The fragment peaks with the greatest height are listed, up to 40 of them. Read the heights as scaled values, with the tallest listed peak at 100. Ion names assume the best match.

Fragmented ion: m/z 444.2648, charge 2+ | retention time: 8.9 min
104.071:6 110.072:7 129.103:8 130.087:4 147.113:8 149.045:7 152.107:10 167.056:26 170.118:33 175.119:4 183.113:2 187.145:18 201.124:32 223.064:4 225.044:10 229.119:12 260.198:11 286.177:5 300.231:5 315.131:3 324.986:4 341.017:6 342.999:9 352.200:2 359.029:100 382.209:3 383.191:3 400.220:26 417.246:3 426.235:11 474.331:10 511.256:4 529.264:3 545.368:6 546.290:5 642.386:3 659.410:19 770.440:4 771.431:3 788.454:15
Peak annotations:
- y1 +K, 147.113
- y2 +L, 260.198
- y3 +K(+86.04), 474.331
- y4 +A, 545.368
- y5 +N, 659.410
- y6 +E, 788.454
- b2 +VE, 229.119
- y1-H2O, 129.103
- y1-NH3, 130.087
- y5-NH3, 642.386
- y6-H2O, 770.440
- y6-NH3, 771.431
- a2, 201.124
- int. ENA, 315.131
- int. NAK(+86.04), 400.220
- int. ENAK(+86.04), 529.264
Best candidate: VENAK(+86.04)LK, 0.90
PTMs: hydroxyisobutyrylation on K5; Matched intensity: 37%; Backbone bonds with an ion: 6 of 6; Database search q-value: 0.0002; Protein match: Aminoacyl tRNA synthase complex-interacting multifunctional protein 1 (Aimp1, P31230); Position in protein: 50-56; Species: Mus musculus; Precursor neutral mass: 886.515 Da

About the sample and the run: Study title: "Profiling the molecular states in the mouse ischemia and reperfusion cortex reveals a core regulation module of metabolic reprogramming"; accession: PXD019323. Species sampled: Mus musculus. The study examines how lactate accumulating during the ischemia stage of ischemic stroke affects brain injury through protein lysine lactylation. Label-free proteome and lactylproteome profiling compared mouse ischemic cortex from sham mice, mice after 6 h ischemia, and mice after 1.5 h ischemia plus 24 h reperfusion, with three replicates per group. The enzyme used for digestion was trypsin. Fragmentation was carried out by HCD, with Q Exactive Plus as the instrument.